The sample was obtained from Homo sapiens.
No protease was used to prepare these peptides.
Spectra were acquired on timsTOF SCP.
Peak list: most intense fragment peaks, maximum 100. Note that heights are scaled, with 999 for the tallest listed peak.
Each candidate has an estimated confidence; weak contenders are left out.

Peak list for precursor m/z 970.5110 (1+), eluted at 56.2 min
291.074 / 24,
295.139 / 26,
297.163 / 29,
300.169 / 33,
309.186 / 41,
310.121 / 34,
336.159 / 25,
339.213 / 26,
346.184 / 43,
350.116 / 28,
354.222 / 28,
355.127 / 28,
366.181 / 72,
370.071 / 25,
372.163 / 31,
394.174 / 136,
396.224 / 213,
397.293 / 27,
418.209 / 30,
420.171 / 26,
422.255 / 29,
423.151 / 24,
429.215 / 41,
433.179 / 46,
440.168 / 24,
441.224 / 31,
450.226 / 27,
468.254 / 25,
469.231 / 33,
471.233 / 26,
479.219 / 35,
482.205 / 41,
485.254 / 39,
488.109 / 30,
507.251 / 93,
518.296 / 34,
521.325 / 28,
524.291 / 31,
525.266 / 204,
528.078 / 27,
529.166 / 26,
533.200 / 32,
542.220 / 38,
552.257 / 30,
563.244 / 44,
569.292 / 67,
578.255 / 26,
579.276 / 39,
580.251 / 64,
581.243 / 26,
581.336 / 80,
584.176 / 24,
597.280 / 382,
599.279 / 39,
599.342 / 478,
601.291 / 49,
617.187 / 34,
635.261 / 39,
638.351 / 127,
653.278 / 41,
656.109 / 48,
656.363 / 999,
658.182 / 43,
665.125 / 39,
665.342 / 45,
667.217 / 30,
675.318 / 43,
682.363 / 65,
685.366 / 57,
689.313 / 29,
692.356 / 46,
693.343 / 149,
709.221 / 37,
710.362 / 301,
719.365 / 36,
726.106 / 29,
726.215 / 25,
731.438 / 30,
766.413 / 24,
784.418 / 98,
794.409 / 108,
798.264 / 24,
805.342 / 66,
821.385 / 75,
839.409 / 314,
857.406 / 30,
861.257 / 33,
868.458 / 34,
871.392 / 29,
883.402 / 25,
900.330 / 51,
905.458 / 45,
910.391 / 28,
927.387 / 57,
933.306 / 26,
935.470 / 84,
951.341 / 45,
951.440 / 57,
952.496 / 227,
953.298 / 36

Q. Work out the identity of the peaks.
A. b3+ at 372.163 | internal-PGALE at 468.254 | a6+ at 569.292 | b6-H2O+ at 579.276 | b6-NH3+ at 580.251 | y6-H2O+ at 581.336 | b6+ at 597.280 | y6+ at 599.342 | y7-H2O+ at 638.351 | y7+ at 656.363 | a7+ at 682.363 | b7-H2O+ at 692.356 | b7-NH3+ at 693.343 | b7+ at 710.362 | y8-H2O+ at 766.413 | y8+ at 784.418 | b8-H2O+ at 821.385 | b8+ at 839.409 | parent-H2O+ at 952.496

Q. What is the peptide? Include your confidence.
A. WQGPGALEI
Probability correct: 99%
Next best: nothing close